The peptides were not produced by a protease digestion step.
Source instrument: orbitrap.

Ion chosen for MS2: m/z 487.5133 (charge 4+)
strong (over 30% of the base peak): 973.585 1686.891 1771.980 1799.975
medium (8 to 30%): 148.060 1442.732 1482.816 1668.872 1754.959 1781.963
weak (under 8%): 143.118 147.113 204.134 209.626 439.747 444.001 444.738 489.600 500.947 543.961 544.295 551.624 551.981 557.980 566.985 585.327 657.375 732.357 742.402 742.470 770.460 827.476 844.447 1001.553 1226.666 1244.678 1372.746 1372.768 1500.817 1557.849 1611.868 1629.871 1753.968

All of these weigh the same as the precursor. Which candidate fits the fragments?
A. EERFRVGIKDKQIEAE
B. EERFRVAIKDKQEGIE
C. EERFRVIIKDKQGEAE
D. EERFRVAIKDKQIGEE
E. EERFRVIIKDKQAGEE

B, namely EERFRVAIKDKQEGIE.

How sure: 99%
Identified fragments: 148.06 (y1), 444.74 (b7^2+), 500.95 (b12^3+), 543.96 (b13^3+), 544.30 (b13^3+ isotope), 742.40 (b12-17^2+), 1001.55 (b8), 1226.67 (b10-18), 1244.68 (b10), 1372.77 (b11), 1482.82 (b12-18), 1500.82 (b12), 1611.87 (b13-18), 1629.87 (b13), 1668.87 (b14-18), 1686.89 (b14), 1771.98 (a15), 1781.96 (b15-18), 1799.98 (b15)